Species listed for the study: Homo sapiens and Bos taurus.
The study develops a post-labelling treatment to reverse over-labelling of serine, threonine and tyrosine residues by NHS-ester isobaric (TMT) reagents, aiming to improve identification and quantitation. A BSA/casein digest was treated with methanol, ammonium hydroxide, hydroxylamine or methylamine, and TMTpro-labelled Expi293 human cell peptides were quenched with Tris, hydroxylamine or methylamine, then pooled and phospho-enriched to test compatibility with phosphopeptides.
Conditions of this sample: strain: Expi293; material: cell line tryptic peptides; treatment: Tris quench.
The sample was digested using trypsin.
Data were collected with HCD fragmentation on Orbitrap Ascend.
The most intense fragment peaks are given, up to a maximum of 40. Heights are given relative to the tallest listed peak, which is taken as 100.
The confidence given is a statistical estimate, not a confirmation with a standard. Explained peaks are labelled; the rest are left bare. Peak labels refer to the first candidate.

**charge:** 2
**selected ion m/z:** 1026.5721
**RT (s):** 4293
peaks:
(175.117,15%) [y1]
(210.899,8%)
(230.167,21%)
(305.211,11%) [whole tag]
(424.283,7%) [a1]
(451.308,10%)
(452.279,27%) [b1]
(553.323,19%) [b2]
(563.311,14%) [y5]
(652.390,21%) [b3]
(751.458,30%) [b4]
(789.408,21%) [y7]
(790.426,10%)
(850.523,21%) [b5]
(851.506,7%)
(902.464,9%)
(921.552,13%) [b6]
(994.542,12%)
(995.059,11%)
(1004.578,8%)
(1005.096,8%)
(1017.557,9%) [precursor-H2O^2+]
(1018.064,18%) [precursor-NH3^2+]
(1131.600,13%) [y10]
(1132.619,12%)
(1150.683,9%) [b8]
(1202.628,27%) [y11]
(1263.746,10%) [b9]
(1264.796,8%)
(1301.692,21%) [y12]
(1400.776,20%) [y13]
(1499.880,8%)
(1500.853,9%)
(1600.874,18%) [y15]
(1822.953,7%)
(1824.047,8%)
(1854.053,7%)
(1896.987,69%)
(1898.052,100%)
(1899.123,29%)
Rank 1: [TMTpro]-FTVVVATQLPESTSLR (very high, 99%)
Mods: a TMTpro tag on the N-terminus
Calculated monoisotopic mass: 2051.1587 Da
Precursor error: -14.2 ppm
Observed mass: 2051.130 Da
Residues whose order the peaks leave open: T7-Q8, P10-E11, S12-L15